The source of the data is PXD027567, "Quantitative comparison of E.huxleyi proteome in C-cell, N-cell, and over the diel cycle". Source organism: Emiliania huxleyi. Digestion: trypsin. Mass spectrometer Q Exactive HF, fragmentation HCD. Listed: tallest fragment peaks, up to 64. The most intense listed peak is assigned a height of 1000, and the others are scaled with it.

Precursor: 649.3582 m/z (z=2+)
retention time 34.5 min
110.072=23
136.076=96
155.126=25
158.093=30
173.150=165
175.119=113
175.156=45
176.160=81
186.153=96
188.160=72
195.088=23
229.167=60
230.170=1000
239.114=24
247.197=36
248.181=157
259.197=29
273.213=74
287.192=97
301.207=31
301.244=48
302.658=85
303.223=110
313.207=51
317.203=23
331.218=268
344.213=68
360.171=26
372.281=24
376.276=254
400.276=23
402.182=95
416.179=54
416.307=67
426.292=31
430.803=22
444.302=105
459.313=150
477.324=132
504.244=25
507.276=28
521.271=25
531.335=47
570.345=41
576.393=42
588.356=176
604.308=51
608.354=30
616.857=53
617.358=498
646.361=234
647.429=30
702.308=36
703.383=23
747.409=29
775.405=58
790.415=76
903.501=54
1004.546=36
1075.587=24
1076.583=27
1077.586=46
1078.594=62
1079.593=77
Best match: [+229.1629]-TISDEM[+15.9949]K[+229.1629] [very high]
Modifications: a TMT 6/10/11-plex tag on the N-terminus, oxidation on M6 and a TMT 6/10/11-plex tag on K7
Calculated mass: 1296.7001 Da
Precursor error: +1.3 ppm
Cleavages seen: 6 of 6
Observed mass: 1296.702 Da
Peak labels:
- tag ion, 230.170
- a1, 303.223
- b1, 331.218
- y1, 376.276
- a2, 416.307
- b2-H2O, 426.292
- b2, 444.302
- y2-CH4SO, 459.313
- b3, 531.335
- y3-CH4SO, 588.356
- prec-CH4SO(2+), 617.358
- b4, 646.361
- y4-CH4SO, 703.383
- a5, 747.409
- b5, 775.405
- y5-CH4SO, 790.415
- y6-CH4SO, 903.501